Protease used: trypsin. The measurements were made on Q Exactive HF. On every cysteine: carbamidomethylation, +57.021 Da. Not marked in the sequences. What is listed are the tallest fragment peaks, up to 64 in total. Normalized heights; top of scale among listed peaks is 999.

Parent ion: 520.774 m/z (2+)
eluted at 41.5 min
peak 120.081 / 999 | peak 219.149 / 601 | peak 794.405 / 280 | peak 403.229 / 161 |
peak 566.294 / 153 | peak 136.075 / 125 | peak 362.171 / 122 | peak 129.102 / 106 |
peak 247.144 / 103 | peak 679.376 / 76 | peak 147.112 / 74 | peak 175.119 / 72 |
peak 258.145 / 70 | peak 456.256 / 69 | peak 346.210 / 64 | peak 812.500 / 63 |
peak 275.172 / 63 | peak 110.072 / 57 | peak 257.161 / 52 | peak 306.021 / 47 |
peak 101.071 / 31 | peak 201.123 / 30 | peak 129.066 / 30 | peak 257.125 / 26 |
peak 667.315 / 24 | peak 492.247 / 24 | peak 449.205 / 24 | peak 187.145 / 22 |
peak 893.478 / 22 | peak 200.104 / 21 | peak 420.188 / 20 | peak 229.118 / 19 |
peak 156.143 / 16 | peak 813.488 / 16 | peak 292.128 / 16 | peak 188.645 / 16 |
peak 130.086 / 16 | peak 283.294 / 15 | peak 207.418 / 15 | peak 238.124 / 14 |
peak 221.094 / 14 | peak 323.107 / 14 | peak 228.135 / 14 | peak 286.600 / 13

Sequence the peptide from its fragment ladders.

Charge 2+ and m/z 520.774 put the neutral mass of the precursor at 1039.533 Da.

y ladder as read from the C-terminus, with water plus a proton (19.018) as the base:
y1 147.112: +128.094 = K
y2 275.172: +128.060 = Q
y3 346.210: +71.038 = A
y4 403.229: +57.019 = G
y5 566.294: +163.065 = Y
y6 679.376: +113.082 = L/I
y7 794.405: +115.029 = D
y8 893.478: +99.073 = V
From the final y ion to the whole peptide (MH+): 147.06 = F

b ladder, starting at 1.007 for a proton, read from the N-terminus:
b2 247.144: +246.137 = a gap that may be F + V (this step gives no order)
b3 362.171: +115.027 = D

The peptide assignment is FVDLYGAQK, for which the calculated mass is 1039.534 Da. Note that the steps do not separate L from I.

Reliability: 99%
Assigned peaks:
- 147.11: y1
- 275.17: y2
- 346.21: y3
- 403.23: y4
- 566.29: y5
- 679.38: y6
- 794.41: y7
- 893.48: y8
- 247.14: b2
- 362.17: b3
- 129.10: y1-H2O
- 130.09: y1-NH3
- 257.16: y2-H2O
- 258.15: y2-NH3
- 219.15: a2
- 129.07: int. GA
- 200.10: int. AQ
- 201.12: int. DL-CO
- 221.09: int. YG
- 229.12: int. DL
- 257.13: int. GAQ
- 292.13: int. YGA
- 420.19: int. YGAQ
- 449.21: int. DLYG
- 101.07: immonium Q
- 120.08: immonium F
- 136.08: immonium Y